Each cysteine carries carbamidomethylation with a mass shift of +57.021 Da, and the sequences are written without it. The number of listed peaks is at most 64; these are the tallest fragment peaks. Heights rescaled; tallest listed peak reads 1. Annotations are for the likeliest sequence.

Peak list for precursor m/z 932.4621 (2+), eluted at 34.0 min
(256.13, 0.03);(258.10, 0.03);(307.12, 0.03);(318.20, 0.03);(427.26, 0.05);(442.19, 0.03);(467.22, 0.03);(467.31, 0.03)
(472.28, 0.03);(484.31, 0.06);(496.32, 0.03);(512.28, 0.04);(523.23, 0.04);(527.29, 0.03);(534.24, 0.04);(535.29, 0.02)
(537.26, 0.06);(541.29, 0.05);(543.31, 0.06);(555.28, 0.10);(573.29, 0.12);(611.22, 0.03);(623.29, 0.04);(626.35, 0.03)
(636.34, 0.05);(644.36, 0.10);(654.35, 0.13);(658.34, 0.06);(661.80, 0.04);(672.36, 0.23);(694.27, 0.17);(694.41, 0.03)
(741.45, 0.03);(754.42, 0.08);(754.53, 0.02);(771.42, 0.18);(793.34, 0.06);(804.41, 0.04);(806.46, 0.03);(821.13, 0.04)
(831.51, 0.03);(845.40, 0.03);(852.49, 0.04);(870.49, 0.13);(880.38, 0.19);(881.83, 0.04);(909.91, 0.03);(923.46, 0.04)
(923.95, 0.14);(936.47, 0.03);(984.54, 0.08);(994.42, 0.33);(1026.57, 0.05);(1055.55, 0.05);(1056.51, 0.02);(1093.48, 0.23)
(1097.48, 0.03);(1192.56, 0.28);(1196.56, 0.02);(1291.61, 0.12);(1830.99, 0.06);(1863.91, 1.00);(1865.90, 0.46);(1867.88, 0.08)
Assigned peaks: 258.10 [b3], 442.19 [b5-H2O], 534.24 [y5], 555.28 [b6-H2O], 573.29 [b6], 644.36 [a7], 654.35 [b7-H2O], 672.36 [b7], 694.27 [y6], 771.42 [b8], 793.34 [y7], 852.49 [b9-H2O], 870.49 [b9], 880.38 [y8], 923.46 [precursor-H2O^2], 923.95 [precursor-NH3^2], 984.54 [b10], 994.42 [y9], 1093.48 [y10], 1192.56 [y11], 1291.61 [y12], 1863.91 [precursor]
Ranking:
#1 AEGTTLVVVNSVCGCAAR: 0.99
Precursor mass error: +6.3 ppm
Bond coverage: 9 of 17
Order not shown by the fragments: A1-G3, T4-L6, G14-R18

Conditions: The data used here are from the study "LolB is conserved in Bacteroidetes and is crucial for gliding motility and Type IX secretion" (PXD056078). Origin (species): Flavobacterium johnsoniae. Protein cleavage by trypsin. For these measurements the instrument was timsTOF Pro.